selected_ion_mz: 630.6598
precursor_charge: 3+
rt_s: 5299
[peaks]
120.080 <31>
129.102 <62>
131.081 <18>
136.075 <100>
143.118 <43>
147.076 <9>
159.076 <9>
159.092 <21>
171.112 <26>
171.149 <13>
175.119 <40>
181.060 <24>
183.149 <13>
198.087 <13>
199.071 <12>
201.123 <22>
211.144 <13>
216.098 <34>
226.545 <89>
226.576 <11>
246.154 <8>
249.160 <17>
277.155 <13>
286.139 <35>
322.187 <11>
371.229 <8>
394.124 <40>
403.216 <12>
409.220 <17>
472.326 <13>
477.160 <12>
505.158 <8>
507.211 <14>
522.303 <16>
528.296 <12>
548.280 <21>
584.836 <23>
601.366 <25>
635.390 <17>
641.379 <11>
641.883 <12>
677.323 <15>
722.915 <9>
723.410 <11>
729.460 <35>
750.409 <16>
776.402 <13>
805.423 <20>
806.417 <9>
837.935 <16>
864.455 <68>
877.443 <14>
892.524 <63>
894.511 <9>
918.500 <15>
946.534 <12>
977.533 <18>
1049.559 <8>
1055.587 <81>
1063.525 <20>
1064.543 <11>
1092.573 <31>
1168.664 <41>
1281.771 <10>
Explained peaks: y1 at 175.12, y2 at 246.15, y4 at 472.33, y5 at 601.37, y6 at 729.46, y7 at 892.52, y8 at 1055.59, y8++ at 528.30, y9 at 1168.66, y9++ at 584.84, y10 at 1281.77, y10++ at 641.38, y11++ at 722.92, y13++ at 837.94, b2 at 216.10, b2-H2O at 198.09, b2-NH3 at 199.07, int. KEL at 371.23, int. DDY at 394.12, int. DDYL at 507.21, Y immonium at 136.08, y10++ iso1 at 641.88, y11++ iso1 at 723.41
Best candidate: SQDDYLLYYKELLAR
Assignment confidence: very high
Other contenders: n/a
PTMs: none
Formula: C87H132N20O27
Monoisotopic mass: 1888.9571 Da
Intensity explained: 42%
Peptide ends: one end was not made by the enzyme
Residues the ladder does not order: S1-Q2

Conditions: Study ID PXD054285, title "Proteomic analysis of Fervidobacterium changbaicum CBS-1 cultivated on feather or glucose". Species sampled: Fervidobacterium changbaicum. Recorded for this sample: strain: CBS-1; genome: CP026721. Protease for the digest: trypsin. The mass spectrometer used for acquisition was Orbitrap Exploris 480.